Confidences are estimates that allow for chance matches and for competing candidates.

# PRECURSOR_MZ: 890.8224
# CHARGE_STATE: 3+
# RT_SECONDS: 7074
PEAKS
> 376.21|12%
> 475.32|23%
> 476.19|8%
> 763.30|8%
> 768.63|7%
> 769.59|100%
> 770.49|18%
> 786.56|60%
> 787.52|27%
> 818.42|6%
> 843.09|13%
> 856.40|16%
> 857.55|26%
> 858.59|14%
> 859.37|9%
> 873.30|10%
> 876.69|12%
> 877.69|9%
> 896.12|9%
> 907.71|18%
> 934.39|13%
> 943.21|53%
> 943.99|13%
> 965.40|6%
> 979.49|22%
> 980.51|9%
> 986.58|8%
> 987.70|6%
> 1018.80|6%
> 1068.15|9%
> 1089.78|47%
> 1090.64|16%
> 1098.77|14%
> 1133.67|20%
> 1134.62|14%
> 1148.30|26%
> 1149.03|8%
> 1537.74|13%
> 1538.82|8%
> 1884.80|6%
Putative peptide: (tmt)-FVC(cam)MLVTEDNVFEAPTIVK(tmt)
Probability: 99%
Also possible: -
Chemical formula: C116[13C]8H198N24[15N]2O34S2 | Mass error: +9.0 ppm | Organism: Homo sapiens | Stretches of unproven order: F1-L5, T7-V11, P15-I17
Peak assignments:
376.21  y(1)
475.32  y(2)
768.63  y(5)-H2O
769.59  b(11)++
786.56  y(5)
787.52  y(5) M+1
843.09  b(12)++
857.55  y(6)
858.59  y(6) M+1
896.12  y(14)++
907.71  b(13)++
934.39  b(14)-H2O++ or b(14)-NH3++
943.21  b(14)++
979.49  b(6)
980.51  b(6) M+1
986.58  y(7)
1089.78  b(17)-H2O++
1098.77  b(17)++
1133.67  y(8)
1134.62  y(8) M+1
1148.30  b(18)++
1537.74  b(11)
1538.82  b(11) M+1
1884.80  b(14)

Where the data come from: The sample derives from Homo sapiens. Experimental condition: material: formalin-fixed paraffin-embedded tumour tissue; clinical group: soft tissue sarcoma; mixed: 10 sarcoma patient samples plus pooled reference; fraction: high-pH fraction 05. Cleaved with trypsin. Data were collected with CID fragmentation on Orbitrap Fusion Lumos. Fragment tolerance: 0.5 m/z.